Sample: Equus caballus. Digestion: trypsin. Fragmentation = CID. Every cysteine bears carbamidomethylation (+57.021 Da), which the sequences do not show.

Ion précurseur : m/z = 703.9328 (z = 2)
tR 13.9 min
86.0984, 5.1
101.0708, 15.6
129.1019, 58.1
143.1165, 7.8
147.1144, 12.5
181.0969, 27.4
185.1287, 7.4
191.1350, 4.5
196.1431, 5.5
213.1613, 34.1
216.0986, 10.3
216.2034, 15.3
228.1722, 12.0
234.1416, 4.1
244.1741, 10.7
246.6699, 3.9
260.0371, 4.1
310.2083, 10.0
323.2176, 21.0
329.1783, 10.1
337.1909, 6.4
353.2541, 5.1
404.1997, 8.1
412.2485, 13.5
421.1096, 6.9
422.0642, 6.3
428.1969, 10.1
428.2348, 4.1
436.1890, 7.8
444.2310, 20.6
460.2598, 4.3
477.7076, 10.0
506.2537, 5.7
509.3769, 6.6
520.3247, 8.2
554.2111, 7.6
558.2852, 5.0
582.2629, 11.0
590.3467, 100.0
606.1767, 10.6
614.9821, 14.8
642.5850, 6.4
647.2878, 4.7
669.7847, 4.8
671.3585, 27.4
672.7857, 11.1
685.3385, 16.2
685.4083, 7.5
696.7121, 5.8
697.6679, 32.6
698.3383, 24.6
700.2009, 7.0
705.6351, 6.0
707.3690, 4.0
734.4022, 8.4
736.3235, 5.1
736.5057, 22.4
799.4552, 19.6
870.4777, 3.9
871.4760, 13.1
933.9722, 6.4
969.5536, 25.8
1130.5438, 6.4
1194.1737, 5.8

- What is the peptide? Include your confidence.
  KVPIVAKPGLCPK
Confidence: 99%

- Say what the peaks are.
  86.0984 is immonium L/I, 129.1019 is y1-H2O, 147.1144 is y1, 228.1722 is b2, 404.1997 is y3, 428.1969 is internal PGLC, 590.3467 is y11++, 671.3585 is y6, 736.5057 is b7, 799.4552 is y7, 870.4777 is y8, 969.5536 is y9

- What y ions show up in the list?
  y1, y3, y6, y7, y8, y9 and y11.